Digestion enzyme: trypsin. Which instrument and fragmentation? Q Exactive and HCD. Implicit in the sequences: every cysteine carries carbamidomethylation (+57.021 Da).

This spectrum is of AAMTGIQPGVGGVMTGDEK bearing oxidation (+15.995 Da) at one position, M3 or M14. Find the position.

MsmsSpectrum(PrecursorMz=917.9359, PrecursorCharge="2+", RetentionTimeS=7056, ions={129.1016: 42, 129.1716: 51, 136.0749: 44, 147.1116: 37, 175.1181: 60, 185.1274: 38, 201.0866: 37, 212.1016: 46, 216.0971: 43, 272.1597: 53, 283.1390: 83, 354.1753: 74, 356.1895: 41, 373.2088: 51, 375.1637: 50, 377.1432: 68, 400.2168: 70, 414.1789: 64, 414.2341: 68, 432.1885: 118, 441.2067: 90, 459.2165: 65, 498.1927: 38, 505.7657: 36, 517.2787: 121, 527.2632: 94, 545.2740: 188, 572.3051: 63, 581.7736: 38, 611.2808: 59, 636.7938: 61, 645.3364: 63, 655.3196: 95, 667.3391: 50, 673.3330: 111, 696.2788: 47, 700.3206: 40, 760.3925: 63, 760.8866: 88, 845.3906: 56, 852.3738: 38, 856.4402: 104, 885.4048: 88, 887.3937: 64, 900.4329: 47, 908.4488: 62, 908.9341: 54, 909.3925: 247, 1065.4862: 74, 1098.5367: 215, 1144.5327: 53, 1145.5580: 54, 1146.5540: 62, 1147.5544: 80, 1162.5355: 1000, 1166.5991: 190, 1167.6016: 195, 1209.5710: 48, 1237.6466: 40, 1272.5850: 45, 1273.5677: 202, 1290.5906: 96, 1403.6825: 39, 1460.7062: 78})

M14 is the modified position, so the peptide reads AAMTGIQPGVGGVM[Oxidation]TGDEK. Evidence: b(6) at 545.2740, y(9) at 909.3925 and y(12) at 1162.5355. Fits M14. Does not fit M3.

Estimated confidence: high, 99%
Peak annotations: 129.1016 = y(1)-H2O, 147.1116 = y(1), 272.1597 = TGI internal, 283.1390 = QPG internal, 375.1637 = b(4), 400.2168 = TGIQ internal, 414.1789 = b(5)-H2O, 432.1885 = b(5), 517.2787 = a(6), 527.2632 = b(6)-H2O, 545.2740 = b(6), 581.7736 = y(12)²⁺, 636.7938 = y(13)-H2O²⁺, 645.3364 = a(7), 655.3196 = b(7)-H2O, 673.3330 = b(7), 696.2788 = y(6), 845.3906 = y(9)-CH4SO, 852.3738 = y(8), 908.4488 = b(10)-H2O, 908.9341 = p-H2O²⁺, 909.3925 = y(9), 1065.4862 = y(11), 1098.5367 = y(12)-CH4SO, 1144.5327 = y(12)-H2O, 1162.5355 = y(12), 1272.5850 = y(13)-H2O, 1273.5677 = y(13)-NH3, 1290.5906 = y(13), 1403.6825 = y(14), 1460.7062 = y(15)